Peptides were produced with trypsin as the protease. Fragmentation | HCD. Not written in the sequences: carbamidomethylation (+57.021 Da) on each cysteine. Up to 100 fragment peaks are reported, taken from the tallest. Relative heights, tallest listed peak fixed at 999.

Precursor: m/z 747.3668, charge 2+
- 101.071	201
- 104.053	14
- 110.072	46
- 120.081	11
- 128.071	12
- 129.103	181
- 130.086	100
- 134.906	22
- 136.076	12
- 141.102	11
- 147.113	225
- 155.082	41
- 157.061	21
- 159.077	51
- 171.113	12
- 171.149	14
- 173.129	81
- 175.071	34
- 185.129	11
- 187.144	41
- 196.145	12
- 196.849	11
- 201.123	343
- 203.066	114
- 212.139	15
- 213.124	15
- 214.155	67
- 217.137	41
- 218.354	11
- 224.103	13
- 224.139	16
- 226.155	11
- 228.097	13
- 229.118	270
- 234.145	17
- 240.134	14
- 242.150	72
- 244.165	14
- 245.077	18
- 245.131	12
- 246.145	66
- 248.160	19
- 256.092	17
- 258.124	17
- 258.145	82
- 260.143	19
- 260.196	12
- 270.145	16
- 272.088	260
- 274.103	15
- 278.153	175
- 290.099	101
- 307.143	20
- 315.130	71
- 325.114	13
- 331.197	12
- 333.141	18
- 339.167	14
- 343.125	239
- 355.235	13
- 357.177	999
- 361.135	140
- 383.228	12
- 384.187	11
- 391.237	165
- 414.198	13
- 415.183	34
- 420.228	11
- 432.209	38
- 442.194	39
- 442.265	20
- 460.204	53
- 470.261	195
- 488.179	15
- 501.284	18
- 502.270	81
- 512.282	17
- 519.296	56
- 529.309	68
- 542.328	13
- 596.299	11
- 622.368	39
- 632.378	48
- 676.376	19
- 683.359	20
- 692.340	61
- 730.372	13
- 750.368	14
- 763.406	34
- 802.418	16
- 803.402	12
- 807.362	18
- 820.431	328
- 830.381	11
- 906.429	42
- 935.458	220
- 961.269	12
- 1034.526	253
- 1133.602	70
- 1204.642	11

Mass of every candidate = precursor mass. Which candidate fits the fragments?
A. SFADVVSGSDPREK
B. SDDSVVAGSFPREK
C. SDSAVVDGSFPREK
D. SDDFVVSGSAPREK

C fits best. Matched fragment ions of the b and y series: 2 for A, 6 for B, 13 for C and 4 for D.

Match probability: 99%
Assignments:
F immonium: 120.081
y1-H2O: 129.103
y1-NH3: 130.086
y1: 147.113
a2: 175.071
b2: 203.066
internal DSA-H2O: 256.092
y2-H2O: 258.145
b3-H2O: 272.088
internal DSA: 274.103
b3: 290.099
a4: 333.141
b4-H2O: 343.125
b4: 361.135
a5: 432.209
b5-H2O: 442.194
b5: 460.204
y4-NH3: 512.282
y4: 529.309
y5: 676.376
y6: 763.406
y7-H2O: 802.418
y7-NH3: 803.402
y7: 820.431
y8: 935.458
y9: 1034.526
y10: 1133.602
y11: 1204.642